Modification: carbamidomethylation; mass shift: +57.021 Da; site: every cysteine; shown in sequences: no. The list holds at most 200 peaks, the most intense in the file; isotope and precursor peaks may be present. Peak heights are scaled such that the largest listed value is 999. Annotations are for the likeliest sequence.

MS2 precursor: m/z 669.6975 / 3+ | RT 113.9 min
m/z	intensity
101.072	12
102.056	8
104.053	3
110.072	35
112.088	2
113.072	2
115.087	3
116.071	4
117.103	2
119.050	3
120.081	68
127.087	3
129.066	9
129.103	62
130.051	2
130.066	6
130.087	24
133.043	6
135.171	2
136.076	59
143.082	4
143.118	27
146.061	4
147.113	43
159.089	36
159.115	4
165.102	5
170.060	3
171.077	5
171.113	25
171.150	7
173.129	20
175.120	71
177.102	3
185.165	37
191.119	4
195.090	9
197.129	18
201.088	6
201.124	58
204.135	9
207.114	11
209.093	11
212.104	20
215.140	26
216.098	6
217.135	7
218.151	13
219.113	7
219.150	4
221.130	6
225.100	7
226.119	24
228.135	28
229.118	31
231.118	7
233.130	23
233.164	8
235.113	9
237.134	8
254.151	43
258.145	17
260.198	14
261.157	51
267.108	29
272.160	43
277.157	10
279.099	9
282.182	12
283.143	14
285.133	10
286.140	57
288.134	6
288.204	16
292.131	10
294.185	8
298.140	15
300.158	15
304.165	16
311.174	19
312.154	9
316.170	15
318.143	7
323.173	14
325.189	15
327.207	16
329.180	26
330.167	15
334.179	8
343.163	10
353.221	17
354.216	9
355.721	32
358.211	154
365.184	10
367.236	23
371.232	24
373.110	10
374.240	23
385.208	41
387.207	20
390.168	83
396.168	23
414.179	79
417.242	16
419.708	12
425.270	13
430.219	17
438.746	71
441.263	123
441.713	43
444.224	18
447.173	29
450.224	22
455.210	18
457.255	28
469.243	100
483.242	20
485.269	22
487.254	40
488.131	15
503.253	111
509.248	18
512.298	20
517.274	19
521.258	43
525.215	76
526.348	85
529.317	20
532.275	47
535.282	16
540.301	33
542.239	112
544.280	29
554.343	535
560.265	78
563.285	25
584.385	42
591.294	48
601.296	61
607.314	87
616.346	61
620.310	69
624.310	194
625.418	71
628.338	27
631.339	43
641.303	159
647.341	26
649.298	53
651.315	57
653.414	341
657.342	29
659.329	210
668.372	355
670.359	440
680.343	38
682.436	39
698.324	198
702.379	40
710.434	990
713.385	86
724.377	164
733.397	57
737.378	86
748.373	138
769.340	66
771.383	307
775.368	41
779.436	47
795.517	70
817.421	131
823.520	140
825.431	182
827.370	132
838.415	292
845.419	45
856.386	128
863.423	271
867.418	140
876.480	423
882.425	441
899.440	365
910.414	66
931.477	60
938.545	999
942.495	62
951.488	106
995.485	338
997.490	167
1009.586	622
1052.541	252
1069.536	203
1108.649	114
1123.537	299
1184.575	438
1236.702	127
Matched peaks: y(1)+ (147.113); y(2)+ (261.157); y(3)+ (358.211); y(4)+ (487.254); y(5)+ (624.310); y(6)+ (771.383); y(7)+ (899.440); y(7)++ (450.224); y(9)+ (1069.536); y(9)++ (535.282); y(10)+ (1184.575); b(4)+ (441.263); b(4)++ (221.130); b(5)+ (554.343); b(6)+ (653.414); b(6)++ (327.207); b(7)+ (710.434); b(7)++ (355.721); b(8)+ (823.520); b(9)+ (938.545); b(10)+ (1009.586); b(11)+ (1108.649); b(12)+ (1236.702); y(1)-H2O+ (129.103); y(1)-NH3+ (130.087); y(4)-H2O+ (469.243); y(7)-NH3+ (882.425); y(7)-NH3++ (441.713); b(3)-NH3++ (177.102); a(5)+ (526.348); a(6)+ (625.418); a(7)+ (682.436); int(VA-CO) (143.118); int(VA) (171.113); int(ID-CO) (201.124); int(PN) (212.104); int(VQ) (228.135); int(ID) (229.118); int(HE) (267.108); int(FH) (285.133); int(GID) (286.140); int(IDA) (300.158); int(VGID) (385.208); int(FHE-H2O) (396.168); int(FHE) (414.179); int(QFHE) (542.239); Imm-Q (101.072); Imm-E (102.056); Imm-H (110.072); Imm-R-NH3 (112.088); Imm-F (120.081)
ID: RNVAIVGIDAVQFHEPNK - firm
PTMs: none | Precursor error: +0.5 ppm | Bonds covered: 14 of 17 | Residues the ladder does not order: R1-A4

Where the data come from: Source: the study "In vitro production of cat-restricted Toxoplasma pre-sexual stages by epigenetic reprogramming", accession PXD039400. Species listed for the study: Homo sapiens and Toxoplasma gondii RH. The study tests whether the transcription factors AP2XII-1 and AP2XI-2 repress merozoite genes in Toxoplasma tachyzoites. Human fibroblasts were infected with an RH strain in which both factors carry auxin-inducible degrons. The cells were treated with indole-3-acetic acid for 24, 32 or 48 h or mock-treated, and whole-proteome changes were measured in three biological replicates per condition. Conditions of this sample: strain: RH AP2XII-1 mAID / AP2XI-2 mAID; material: infected human foreskin fibroblast cells; genotype: AP2XII-1 and AP2XI-2 conditional double knockdown (auxin-inducible degron); treatment: indole-3-acetic acid (AP2 depletion); time: 48 h; medium: DMEM with 10% fetal bovine serum. The proteins had been digested by trypsin. Acquisition was done on Q Exactive HF.